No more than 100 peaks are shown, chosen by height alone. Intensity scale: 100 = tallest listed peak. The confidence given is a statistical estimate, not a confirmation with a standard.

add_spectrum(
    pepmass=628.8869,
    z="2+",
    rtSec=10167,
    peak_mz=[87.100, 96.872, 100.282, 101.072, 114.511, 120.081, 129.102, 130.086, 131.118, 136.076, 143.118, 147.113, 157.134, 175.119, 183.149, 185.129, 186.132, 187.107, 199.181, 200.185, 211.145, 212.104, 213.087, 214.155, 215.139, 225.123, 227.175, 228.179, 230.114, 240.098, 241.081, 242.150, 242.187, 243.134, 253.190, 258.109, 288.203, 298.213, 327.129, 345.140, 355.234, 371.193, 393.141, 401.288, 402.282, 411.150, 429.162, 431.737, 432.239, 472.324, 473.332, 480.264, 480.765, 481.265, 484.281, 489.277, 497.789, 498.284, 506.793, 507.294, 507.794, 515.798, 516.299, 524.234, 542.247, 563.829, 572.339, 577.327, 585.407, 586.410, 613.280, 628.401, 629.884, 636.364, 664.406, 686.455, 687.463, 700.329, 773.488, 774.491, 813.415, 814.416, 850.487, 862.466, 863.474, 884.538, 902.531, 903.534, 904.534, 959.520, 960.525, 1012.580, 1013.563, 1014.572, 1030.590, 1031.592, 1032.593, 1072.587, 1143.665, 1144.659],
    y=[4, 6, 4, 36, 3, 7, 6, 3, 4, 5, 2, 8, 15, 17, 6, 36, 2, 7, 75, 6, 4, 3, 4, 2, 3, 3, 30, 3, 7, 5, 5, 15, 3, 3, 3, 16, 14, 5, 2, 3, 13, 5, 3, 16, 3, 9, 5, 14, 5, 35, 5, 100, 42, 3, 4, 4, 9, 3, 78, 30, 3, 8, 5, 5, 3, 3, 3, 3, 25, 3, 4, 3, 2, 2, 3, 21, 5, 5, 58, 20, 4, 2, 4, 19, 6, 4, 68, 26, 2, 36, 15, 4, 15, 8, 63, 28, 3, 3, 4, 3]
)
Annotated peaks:
ion	m/z
y1 +R	175.119
y2 +L	288.203
y3 +L	401.288
y4 +A	472.324
y5 +L	585.407
y6 +T	686.455
y7 +S	773.488
y8 +E	902.531
y9 +Q	1030.590
y9^2	515.798
y10 +L	1143.665
y10^2	572.339
b2 +LL	227.175
b3 +Q	355.234
b4 +E	484.281
y9-H2O	1012.580
y9-NH3	1013.563
y9-H2O^2	506.793
y10-NH3^2	563.829
a2	199.181
int. LA-CO	157.134
int. LA	185.129
int. LQ-CO	214.155
int. TL	215.139
int. QE-CO	230.114
int. QE-H2O	240.098
int. LQ	242.150
int. QE	258.109
int. LAL	298.213
int. QES-H2O	327.129
int. QES	345.140
int. LQE	371.193
imm Q	101.072
int. LA M+1	186.132
a2 M+1	200.185
b2 M+1	228.179
y4 M+1	473.332
y9-H2O^2 M+1	507.294
y9-H2O^2 M+2	507.794
y9^2 M+1	516.299
y5 M+1	586.410
y6 M+1	687.463
y7 M+1	774.491
y8 M+1	903.534
y8 M+2	904.534
y9-NH3 M+1	1014.572
y9 M+1	1031.592
y9 M+2	1032.593
y10 M+1	1144.659
Sequences that fit:
- LLQESTLALLR - 90%
Chemical formula: C56H101N15O17; Theoretical neutral mass: 1255.7500 Da; Precursor error: +7.4 ppm; Matched intensity: 67%; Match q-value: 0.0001; Stretches of unproven order: none

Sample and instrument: Sample conditions: organism: Synechococcus; treatment: cyanophage infection. The enzyme used for digestion was trypsin. Fragmentation was carried out by HCD, with Q Exactive as the instrument.